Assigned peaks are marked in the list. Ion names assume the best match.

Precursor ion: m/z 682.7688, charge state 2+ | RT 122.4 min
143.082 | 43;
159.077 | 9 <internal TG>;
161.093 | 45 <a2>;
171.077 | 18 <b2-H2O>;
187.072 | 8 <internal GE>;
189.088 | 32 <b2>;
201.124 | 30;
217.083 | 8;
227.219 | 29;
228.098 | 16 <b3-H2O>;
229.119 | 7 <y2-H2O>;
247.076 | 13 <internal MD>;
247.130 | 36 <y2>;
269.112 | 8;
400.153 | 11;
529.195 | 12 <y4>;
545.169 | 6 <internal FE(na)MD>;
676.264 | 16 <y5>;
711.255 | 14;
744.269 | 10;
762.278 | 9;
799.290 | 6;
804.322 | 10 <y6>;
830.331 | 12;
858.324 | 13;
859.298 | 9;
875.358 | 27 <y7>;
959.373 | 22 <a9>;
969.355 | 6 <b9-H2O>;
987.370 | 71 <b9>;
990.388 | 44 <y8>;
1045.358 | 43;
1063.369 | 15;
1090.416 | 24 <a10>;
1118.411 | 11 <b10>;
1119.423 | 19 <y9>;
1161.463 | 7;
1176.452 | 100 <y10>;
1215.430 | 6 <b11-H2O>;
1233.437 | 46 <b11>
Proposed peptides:
  STGEDAQFEMDI with a sodium ion in place of a proton (+21.982 Da); the site is not settled (confidence 0.90)
Protein: Eukaryotic translation initiation factor 4E-binding protein 1 (eif4ebp1, Q6PFS8) | Residues: 109-120 | Measured neutral mass: 1363.523 Da

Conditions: Sample: Danio rerio. The digestion used trypsin. The fragments were produced by HCD.